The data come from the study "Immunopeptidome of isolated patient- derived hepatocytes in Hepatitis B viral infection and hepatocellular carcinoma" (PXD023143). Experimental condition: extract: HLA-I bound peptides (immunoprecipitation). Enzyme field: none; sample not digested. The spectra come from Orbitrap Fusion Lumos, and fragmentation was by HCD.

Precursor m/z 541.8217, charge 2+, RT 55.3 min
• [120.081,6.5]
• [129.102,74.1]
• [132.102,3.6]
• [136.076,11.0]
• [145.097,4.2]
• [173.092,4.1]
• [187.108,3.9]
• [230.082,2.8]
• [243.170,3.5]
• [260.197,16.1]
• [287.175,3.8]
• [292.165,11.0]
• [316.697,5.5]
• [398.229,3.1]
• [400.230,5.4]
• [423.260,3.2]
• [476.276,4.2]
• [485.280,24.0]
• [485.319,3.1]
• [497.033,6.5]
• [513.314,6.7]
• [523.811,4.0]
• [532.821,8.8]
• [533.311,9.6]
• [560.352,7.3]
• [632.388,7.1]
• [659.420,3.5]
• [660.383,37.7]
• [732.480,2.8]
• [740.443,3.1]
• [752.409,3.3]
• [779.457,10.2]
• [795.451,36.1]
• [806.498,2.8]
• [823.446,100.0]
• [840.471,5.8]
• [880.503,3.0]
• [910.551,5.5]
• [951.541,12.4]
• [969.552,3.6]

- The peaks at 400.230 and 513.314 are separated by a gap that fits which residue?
  Delta = 113.084; match: leucine or isoleucine (L/I) (residue mass 113.084).

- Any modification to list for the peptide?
  The answer is no.

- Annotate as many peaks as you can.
  132.102 (y1); 260.197 (y2); 423.260 (y3); 910.551 (y7); 173.092 (b2); 400.230 (b4); 513.314 (b5); 660.383 (b6); 823.446 (b7); 951.541 (b8); 476.276 (b8 2+); 243.170 (y2-NH3); 145.097 (a2); 485.319 (a5); 632.388 (a6); 795.451 (a7); 532.821 (precursor-H2O 2+); 533.311 (precursor-NH3 2+); 292.165 (internal YK); 120.081 (F immonium); 136.076 (Y immonium)

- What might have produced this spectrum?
  * ATARIFYKL - secure, 99%

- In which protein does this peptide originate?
  Epoxide hydrolase 1 (EPHX1, P07099), residues 203 to 211.

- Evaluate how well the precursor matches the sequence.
  From the calculated m/z, 541.8215, an error of +0.4 ppm follows.

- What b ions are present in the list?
  b2, b4, b5, b6, b7 and b8.